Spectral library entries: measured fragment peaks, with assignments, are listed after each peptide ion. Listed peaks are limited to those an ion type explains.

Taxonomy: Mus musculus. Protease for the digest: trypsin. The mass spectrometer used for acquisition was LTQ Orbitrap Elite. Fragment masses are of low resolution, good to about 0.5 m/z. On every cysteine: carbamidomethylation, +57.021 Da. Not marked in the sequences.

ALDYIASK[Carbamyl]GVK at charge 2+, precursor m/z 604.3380
300.17 [21] [b3+]; 303.16 [30] [y3+]; 435.24 [23] [a4+];
463.22 [29] [b4+]; 474.45 [17] [y4+]; 561.34 [53] [y5+];
562.37 [19] [y5+ isotope]; 576.33 [76] [b5+]; 615.39 [19] [y6-NH3+];
632.40 [100] [y6+]; 633.57 [39] [y6+ isotope]; 647.35 [33] [b6+];
648.33 [14] [b6+ isotope]; 745.49 [40] [y7+]; 905.48 [20] [b8+];
908.51 [18] [y8+]; 1023.55 [23] [y9+]; 1044.63 [17] [b10-NH3+];
1061.62 [50] [b10+]; 1062.57 [17] [b10+ isotope]
Assignment confidence: 0.90